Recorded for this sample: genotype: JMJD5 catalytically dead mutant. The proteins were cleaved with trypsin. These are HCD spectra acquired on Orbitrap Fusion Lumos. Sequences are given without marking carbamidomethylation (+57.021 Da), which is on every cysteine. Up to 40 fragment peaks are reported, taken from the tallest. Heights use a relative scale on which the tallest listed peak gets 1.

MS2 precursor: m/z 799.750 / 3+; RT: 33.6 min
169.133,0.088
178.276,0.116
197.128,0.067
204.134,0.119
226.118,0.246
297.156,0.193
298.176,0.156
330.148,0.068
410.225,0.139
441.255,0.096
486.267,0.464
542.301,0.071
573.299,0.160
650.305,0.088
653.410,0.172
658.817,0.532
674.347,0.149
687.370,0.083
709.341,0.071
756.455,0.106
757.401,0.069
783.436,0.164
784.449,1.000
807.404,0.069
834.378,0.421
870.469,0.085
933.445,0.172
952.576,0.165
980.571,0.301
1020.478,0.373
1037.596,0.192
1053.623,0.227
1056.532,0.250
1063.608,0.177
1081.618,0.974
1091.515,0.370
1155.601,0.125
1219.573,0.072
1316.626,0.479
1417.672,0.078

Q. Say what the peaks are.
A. 169.133 = int PV-CO; 197.128 = int PV; 204.134 = y2; 226.118 = int PQ; 297.156 = int PQA; 298.176 = int PVT; 441.255 = b8^2; 486.267 = y5; 573.299 = y6; 650.305 = y13-NH3^2; 653.410 = b6; 658.817 = y13^2; 674.347 = y7; 709.341 = y14^2; 756.455 = a7; 784.449 = b7; 807.404 = y16^2; 834.378 = y8; 933.445 = y9; 952.576 = a9; 980.571 = b9; 1020.478 = y10; 1053.623 = a10; 1063.608 = b10-H2O; 1081.618 = b10; 1091.515 = y11; 1219.573 = y12; 1316.626 = y13; 1417.672 = y14

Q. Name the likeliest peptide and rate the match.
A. AIRQALMPVTPQASVCTSPGQGK
Estimated confidence: confident

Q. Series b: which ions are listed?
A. b6, b7, b8, b9 and b10.

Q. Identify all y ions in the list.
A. y2, y5, y6, y7, y8, y9, y10, y11, y12, y13, y14 and y16.

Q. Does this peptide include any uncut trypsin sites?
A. The peptide has 1, after R3.